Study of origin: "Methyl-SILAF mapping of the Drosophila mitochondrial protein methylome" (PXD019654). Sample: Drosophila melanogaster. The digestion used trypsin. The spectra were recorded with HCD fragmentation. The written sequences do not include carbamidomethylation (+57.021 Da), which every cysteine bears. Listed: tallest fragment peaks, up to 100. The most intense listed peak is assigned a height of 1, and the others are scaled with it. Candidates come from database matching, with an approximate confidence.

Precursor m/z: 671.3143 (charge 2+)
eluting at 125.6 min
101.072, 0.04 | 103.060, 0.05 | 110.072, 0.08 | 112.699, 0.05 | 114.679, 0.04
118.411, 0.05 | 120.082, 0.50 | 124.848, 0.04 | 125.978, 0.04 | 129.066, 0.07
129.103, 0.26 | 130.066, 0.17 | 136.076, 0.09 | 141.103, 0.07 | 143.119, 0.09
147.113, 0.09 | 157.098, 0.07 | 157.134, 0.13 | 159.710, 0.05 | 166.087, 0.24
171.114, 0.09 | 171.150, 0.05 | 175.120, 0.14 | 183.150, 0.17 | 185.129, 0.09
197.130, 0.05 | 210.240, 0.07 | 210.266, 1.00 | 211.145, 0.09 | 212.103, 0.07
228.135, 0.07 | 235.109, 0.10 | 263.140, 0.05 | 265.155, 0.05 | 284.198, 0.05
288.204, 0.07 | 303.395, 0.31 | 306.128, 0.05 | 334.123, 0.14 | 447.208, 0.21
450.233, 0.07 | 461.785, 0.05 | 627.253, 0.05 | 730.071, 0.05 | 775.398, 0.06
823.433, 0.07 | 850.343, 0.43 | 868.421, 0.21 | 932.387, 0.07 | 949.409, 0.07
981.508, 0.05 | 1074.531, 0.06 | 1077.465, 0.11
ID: M[Oxidation]WISNSDVAGVF
Confidence: likely
Also possible: MW[Oxidation]ISNSDVAGVF (unlikely)
The peaks do not settle the modification site.
Identified fragments (first sequence):
120.082,Imm-F
166.087,y1
228.135,internal VAG
265.155,y2
306.128,a2
334.123,b2
447.208,b3
850.343,b7
932.387,b8-NH3
949.409,b8
1077.465,b10